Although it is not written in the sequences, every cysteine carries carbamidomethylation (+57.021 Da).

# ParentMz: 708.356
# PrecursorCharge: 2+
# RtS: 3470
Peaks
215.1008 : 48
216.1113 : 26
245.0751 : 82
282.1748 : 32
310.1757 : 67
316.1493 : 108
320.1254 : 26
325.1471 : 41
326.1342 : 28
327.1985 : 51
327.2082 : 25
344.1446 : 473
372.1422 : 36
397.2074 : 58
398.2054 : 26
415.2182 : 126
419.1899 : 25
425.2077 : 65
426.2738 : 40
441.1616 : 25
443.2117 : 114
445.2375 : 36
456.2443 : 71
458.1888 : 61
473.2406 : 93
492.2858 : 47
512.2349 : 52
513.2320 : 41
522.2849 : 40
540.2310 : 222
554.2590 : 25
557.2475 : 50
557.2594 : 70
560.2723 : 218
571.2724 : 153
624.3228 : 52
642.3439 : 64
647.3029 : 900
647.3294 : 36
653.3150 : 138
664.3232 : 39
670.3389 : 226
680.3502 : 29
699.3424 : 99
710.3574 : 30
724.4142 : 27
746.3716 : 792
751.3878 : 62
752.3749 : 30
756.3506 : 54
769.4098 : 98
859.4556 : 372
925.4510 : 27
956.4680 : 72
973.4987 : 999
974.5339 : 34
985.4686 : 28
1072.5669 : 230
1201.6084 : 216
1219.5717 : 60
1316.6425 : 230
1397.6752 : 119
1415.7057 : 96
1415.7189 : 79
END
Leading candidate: VDEVNLVSSYYK - confident, 99%
Elemental formula: C64H98N14O22
Calculated monoisotopic mass: 1414.6980 Da
Explained intensity: 80%
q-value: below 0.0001
Residues the ladder does not order: Y11-K12
Interpreted peaks: y2 (310.1757), y3 (473.2406), y4 (560.2723), y5 (647.3029), y6 (746.3716), y7 (859.4556), y8 (973.4987), y9 (1072.5669), y10 (1201.6084), y11 (1316.6425), b2 (215.1008), b3 (344.1446), b4 (443.2117), b5 (557.2594), b6 (670.3389), b7 (769.4098), y8-NH3 (956.4680), b3-H2O (326.1342), b4-H2O (425.2077), b5-NH3 (540.2310), b6-NH3 (653.3150), b7-NH3 (752.3749), a3 (316.1493), a4 (415.2182), a6 (642.3439), parent (1415.7057), int(DE) (245.0751), int(VNLV) (426.2738), int(EVNL) (456.2443), int(DEVN) (458.1888)

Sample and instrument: The material is from Flavobacterium johnsoniae. The proteins were cleaved with trypsin. The instrument was timsTOF Pro.